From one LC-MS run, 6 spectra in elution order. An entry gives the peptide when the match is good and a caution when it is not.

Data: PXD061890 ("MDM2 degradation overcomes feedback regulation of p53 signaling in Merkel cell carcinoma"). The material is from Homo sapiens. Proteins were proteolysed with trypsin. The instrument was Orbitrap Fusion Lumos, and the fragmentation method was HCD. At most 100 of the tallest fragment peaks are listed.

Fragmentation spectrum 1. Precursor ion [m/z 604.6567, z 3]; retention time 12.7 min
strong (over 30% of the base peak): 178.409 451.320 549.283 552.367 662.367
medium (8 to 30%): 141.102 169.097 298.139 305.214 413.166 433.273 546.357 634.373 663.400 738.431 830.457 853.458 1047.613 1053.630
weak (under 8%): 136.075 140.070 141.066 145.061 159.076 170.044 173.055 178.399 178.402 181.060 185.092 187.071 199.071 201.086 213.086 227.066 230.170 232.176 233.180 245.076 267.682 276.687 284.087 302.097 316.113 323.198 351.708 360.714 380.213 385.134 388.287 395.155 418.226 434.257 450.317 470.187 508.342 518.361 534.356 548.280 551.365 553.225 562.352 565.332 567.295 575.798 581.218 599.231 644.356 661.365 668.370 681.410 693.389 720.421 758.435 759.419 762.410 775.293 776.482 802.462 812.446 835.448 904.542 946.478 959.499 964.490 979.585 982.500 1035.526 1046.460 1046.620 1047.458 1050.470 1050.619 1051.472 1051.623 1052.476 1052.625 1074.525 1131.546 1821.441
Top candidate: no reliable match

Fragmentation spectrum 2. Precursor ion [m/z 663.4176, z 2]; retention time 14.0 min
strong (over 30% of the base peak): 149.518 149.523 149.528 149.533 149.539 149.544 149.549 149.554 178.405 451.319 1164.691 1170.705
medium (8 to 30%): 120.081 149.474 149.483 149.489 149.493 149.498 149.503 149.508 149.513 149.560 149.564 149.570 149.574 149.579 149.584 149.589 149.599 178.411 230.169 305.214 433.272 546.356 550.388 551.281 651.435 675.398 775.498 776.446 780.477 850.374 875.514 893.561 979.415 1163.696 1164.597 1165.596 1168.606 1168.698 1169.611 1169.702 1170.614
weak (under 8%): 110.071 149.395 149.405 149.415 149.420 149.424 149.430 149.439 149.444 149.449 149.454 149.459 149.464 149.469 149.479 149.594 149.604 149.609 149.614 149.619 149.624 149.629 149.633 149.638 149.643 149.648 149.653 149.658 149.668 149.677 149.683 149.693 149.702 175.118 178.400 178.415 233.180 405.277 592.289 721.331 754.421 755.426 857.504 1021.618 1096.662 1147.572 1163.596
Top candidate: no confident match

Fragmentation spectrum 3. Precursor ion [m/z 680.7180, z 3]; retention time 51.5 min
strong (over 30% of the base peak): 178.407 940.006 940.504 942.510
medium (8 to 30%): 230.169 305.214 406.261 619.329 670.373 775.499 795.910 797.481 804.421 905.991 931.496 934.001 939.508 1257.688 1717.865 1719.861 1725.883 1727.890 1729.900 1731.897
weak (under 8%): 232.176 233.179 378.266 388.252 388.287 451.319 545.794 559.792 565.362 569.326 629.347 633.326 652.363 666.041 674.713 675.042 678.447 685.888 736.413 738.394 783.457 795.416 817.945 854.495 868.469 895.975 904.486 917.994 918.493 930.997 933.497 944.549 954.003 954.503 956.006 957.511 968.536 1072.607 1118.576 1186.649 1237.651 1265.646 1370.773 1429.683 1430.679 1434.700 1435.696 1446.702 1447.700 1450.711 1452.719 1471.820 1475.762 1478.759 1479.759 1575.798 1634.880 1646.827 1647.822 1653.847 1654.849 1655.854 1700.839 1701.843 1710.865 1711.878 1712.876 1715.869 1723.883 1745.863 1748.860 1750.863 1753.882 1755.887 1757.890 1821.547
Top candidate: no confident match

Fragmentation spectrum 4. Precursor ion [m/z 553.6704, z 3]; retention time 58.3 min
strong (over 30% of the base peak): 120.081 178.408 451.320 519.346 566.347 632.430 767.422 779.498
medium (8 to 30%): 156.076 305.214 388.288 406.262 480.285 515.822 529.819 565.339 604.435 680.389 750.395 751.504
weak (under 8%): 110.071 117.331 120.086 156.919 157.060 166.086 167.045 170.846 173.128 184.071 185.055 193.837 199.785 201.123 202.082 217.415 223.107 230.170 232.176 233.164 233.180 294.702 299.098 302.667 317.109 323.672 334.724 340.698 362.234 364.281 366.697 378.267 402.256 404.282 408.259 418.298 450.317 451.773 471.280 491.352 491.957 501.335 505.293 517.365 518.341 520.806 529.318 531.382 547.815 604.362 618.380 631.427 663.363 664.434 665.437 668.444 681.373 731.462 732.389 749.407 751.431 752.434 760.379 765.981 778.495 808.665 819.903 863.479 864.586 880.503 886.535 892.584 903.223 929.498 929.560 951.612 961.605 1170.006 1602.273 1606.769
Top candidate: (tmtpro)-TLLFISNDK(tmtpro)
Reliability: 99%
Error: -0.4 ppm
Intensity explained: 63%
Bonds covered: 8 of 8
Order taken from the database: none
Fragment ions: {"632.430": "b3", "779.498": "b4", "120.081": "immonium F", "519.346": "b2", "767.422": "y4", "451.320": "y1", "566.347": "y2", "680.389": "y3", "751.504": "a4", "750.395": "y4-NH3", "406.262": "b1", "305.214": "whole tag", "604.435": "a3", "663.363": "y3-NH3", "892.584": "b5", "317.109": "int. SND", "202.082": "int. SN", "880.503": "y5", "501.335": "b2-H2O", "863.479": "y5-NH3", "201.123": "int. IS", "491.352": "a2", "299.098": "int. SND-H2O", "340.698": "y3++", "961.605": "b6-H2O", "749.407": "y4-H2O", "173.128": "int. IS-CO", "378.267": "a1", "184.071": "int. SN-H2O", "864.586": "a5"}

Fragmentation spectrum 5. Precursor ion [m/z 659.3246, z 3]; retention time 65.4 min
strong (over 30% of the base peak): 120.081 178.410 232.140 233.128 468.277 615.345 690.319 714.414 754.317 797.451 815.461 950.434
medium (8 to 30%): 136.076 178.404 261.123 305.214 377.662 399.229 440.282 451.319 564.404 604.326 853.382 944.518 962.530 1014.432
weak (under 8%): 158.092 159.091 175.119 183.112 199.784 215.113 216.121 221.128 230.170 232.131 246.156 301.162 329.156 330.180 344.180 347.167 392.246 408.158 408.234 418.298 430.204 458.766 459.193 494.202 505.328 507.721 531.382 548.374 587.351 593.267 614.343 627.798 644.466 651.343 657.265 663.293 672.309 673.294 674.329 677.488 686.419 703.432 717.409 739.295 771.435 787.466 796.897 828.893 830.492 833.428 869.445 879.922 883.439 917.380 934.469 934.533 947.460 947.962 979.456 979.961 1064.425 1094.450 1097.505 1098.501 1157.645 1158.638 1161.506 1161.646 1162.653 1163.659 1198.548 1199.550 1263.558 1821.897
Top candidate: none found

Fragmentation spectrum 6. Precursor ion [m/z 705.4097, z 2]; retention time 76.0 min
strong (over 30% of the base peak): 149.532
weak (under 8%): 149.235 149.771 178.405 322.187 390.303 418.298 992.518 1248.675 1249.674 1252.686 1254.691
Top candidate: (tmtpro)-LPFLPSEFR
Reliability: 65%
Fragment ions: {"992.518": "y8", "418.298": "b1", "322.187": "y2", "390.303": "a1"}